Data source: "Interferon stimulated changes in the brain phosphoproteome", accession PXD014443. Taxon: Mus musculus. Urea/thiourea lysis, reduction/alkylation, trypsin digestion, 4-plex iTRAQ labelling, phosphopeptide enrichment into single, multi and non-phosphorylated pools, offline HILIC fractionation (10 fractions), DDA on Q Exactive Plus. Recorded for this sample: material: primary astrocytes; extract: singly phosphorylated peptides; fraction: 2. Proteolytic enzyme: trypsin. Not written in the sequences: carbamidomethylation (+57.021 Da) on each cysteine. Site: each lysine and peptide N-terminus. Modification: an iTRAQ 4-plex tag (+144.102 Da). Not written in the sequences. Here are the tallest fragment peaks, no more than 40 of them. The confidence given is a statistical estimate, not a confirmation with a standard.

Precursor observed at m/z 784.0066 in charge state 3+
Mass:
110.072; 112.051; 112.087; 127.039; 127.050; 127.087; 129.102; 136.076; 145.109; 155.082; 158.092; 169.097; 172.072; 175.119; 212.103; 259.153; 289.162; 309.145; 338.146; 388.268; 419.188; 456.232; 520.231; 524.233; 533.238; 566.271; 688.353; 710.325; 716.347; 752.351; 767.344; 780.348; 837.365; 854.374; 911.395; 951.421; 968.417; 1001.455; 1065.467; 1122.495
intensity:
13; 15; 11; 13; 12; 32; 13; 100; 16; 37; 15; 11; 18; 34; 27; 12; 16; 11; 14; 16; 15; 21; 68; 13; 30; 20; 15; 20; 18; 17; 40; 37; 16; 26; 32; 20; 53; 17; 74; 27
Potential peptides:
1. NM[+15.9949]GGPYGGGNYGPGGSGGSGGYGGR: 0.99
Modified residues: oxidation on M2
Formula: C94[13C]3H140N31[15N]O35S
Calculated monoisotopic mass: 2348.9951 Da
Mass error: +1.2 ppm
Intensity explained: 85%
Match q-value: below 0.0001
Residues whose order the peaks leave open: M2-G4, P5-Y6, G18-S19, G20-Y22
Ion assignments: 112.087: imm R-NH3, 127.087: internal GP-CO, 136.076: imm Y, 145.109: intact tag, 155.082: internal GP, 158.092: y1-NH3+, 172.072: internal GN, 175.119: y1+, 212.103: internal GGP, 259.153: b1+, 289.162: y3+, 456.232: b4-CH4SO+, 520.231: b4+, 524.233: y13-H2O++, 533.238: y13++, 566.271: y6+, 710.325: y8+, 716.347: b6-CH4SO+, 752.351: a6+, 767.344: y9+, 780.348: b6+, 837.365: b7+, 854.374: y10+, 911.395: y11+, 951.421: b9+, 968.417: y12+, 1001.455: b10-CH4SO+, 1065.467: b10+, 1122.495: y14+